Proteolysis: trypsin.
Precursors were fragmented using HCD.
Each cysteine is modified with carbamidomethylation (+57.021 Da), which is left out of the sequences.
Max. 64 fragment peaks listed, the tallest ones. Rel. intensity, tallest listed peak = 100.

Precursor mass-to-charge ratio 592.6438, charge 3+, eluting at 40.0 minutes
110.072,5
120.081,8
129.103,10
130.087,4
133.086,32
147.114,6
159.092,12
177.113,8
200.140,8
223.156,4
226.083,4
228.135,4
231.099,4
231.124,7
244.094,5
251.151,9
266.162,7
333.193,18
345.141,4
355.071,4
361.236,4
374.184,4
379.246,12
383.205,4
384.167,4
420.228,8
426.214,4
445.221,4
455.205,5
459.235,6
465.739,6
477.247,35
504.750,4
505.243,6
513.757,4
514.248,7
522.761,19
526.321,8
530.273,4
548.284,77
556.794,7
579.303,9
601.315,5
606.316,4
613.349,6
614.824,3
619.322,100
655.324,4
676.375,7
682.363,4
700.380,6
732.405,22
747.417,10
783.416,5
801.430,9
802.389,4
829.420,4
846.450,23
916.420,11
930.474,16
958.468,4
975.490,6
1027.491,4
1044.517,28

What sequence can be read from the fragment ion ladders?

From precursor m/z 592.6438 and charge 3+, the neutral mass comes to 1774.910 Da.

Reading from the C-terminal end, the y series starts at water plus a proton (19.018):
y1 147.114: +128.096 = K
y2 333.193: +186.079 = W
y3 420.228: +87.035 = S
y4 477.247: +57.019 = G
y5 548.284: +71.037 = A
y6 619.322: +71.038 = A
y7 732.405: +113.083 = L/I
y8 846.450: +114.045 = N
y9 975.490: +129.040 = E
From the last y ion up to MH+: 800.43 = an unread stretch

b-ion series, N-terminus onward, starting at 1.007 (a proton):
b2 266.162: +265.155 = perhaps H + K (order unknown)
b3 379.246: +113.084 = L/I
b4 526.321: +147.075 = F
b5 613.349: +87.028 = S
b6 700.380: +87.031 = S
b7 801.430: +101.050 = T
b8 930.474: +129.044 = E
b9 1044.517: +114.043 = N

From these steps alone: [gap 265.155]LFSSTENLAAGSWK. Read L as L or I.

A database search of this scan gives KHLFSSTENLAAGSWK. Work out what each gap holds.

265.155 = KH (calculated 265.154)
Calculated mass 1774.900 Da; observed 1774.910 Da.

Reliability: 99%
Fragment matches:
147.114: y1+
333.193: y2+
420.228: y3+
477.247: y4+
548.284: y5+
619.322: y6+
732.405: y7+
846.450: y8+
975.490: y9+
266.162: b2+
379.246: b3+
526.321: b4+
613.349: b5+
700.380: b6+
801.430: b7+
930.474: b8+
465.739: b8++
1044.517: b9+
522.761: b9++
579.303: b10++
614.824: b11++
129.103: y1-H2O+
130.087: y1-NH3+
459.235: y4-H2O+
530.273: y5-H2O+
601.315: y6-H2O+
829.420: y8-NH3+
958.468: y9-NH3+
361.236: b3-H2O+
682.363: b6-H2O+
783.416: b7-H2O+
1027.491: b9-NH3+
513.757: b9-H2O++
514.248: b9-NH3++
200.140: int NL-CO
223.156: int HL-CO
226.083: int EN-H2O
228.135: int NL
231.099: int TE
244.094: int EN
251.151: int HL
345.141: int TEN
110.072: imm H
120.081: imm F
159.092: imm W